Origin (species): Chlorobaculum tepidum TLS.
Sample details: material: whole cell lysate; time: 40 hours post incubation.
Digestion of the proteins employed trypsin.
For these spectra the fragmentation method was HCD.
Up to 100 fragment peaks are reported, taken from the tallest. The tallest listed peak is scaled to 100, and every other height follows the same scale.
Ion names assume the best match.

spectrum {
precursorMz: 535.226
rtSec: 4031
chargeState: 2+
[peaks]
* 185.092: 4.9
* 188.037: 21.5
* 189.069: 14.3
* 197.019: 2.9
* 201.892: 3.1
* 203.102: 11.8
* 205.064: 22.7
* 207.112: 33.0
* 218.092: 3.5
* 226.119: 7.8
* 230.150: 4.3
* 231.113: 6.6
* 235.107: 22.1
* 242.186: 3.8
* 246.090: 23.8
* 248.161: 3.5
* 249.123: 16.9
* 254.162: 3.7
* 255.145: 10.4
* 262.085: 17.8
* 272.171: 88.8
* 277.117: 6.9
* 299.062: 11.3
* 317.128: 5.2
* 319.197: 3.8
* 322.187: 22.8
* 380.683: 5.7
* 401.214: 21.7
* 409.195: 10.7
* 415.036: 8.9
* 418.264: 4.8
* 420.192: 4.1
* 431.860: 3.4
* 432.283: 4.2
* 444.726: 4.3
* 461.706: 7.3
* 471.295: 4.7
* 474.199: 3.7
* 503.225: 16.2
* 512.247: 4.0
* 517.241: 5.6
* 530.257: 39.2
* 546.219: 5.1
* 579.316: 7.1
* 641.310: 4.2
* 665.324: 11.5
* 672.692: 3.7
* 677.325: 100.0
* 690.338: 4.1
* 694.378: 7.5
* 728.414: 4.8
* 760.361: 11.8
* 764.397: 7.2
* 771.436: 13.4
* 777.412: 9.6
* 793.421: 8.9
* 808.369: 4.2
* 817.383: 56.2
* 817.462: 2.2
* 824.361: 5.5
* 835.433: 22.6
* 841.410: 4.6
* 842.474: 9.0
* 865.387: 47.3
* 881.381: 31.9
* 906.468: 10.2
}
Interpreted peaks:
272.171  y2
401.214  y3
530.257  y4
677.325  y5
808.369  y6
865.387  y7
205.064  b2
262.085  b3
254.162  y2-H2O
255.145  y2-NH3
512.247  y4-H2O
503.225  precursor-CH4SO++
Proposed peptide: GM[Oxidation]GMFEEPR [probable, 95%]
Mods: oxidation on M2
Elemental formula: C44H68N12O15S2
Explained intensity: 41%
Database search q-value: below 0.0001
From protein: DsrK protein (dsrK, Q8KAC0)
Protein positions: 417-425
Protein's organism: Chlorobaculum tepidum
Measured neutral mass: 1068.437 Da
Residues whose order the peaks leave open: G1-M2, P8-R9